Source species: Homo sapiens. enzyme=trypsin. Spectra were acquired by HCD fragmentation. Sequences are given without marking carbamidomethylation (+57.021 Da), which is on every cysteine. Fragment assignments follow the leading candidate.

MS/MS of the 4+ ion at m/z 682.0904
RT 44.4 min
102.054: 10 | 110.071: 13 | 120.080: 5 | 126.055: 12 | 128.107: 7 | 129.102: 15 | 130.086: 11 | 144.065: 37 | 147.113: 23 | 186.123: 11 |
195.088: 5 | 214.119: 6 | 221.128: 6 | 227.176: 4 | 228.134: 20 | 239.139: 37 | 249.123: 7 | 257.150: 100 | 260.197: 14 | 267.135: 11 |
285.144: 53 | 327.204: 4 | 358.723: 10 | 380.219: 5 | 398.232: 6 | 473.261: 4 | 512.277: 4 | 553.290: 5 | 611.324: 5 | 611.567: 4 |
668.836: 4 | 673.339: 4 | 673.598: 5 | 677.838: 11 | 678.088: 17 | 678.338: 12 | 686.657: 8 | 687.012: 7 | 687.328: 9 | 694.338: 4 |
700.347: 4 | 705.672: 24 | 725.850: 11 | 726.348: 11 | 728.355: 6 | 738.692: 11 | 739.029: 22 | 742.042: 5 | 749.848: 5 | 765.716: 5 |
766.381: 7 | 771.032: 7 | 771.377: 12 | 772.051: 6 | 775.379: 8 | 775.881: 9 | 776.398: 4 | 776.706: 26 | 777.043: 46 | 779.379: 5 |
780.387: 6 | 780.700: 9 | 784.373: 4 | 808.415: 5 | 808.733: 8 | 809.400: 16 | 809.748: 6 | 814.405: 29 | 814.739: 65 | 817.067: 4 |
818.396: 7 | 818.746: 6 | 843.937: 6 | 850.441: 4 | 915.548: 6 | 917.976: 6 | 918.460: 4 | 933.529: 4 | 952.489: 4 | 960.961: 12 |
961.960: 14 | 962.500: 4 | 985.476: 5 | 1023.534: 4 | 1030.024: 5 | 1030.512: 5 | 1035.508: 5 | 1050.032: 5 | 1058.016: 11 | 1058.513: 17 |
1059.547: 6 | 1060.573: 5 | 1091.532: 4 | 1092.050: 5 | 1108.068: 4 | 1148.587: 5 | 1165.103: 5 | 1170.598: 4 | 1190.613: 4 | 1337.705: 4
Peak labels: 147.113 -> y1 +K, 260.197 -> y2 +L, 358.723 -> y6 2+, 473.261 -> y8 2+ +ND, 668.836 -> y11 2+ +FED, 725.850 -> y12 2+ +N, 775.379 -> y13 2+ +V, 960.961 -> y16 2+ +SFH, 686.657 -> y17 3+ +H, 1058.016 -> y18 2+ +G, 705.672 -> y18 3+, 738.692 -> y19 3+ +V, 776.706 -> y20 3+ +N, 814.405 -> y21 3+ +I, 285.144 -> b2 +(+42.01)-EI, 398.232 -> b3 +I, 512.277 -> b4 +N, 129.102 -> y1-H2O, 130.086 -> y1-NH3, 766.381 -> y13-H2O 2+, 267.135 -> b2-H2O, 380.219 -> b3-H2O, 144.065 -> a1, 257.150 -> a2, 677.838 -> precursor-NH3 4+, 186.123 -> int. NV-CO, 195.088 -> int. GH, 214.119 -> int. NV, 227.176 -> int. II, 228.134 -> int. IN, 327.204 -> int. INV, 102.054 -> imm. E, 110.071 -> imm. H, 120.080 -> imm. F, 678.088 -> precursor-NH3 4+ iso1, 678.338 -> precursor-NH3 4+ iso2, 726.348 -> y12 2+ iso1, 739.029 -> y19 3+ iso1, 775.881 -> y13 2+ iso1, 777.043 -> y20 3+ iso1, 814.739 -> y21 3+ iso1, 1058.513 -> y18 2+ iso1
Proposed sequence: (+42.01)-EIINVGHSFHVNFEDNDNRSVLK - 0.99
Precursor error: +2.5 ppm
Share of listed intensity explained: 67%
Backbone bonds with an ion: 13 of 22
Protein: Carbonic anhydrase 1 (CA1, P00915)
Protein positions: 59-81
Species: Homo sapiens
Neutral mass: 2724.332 Da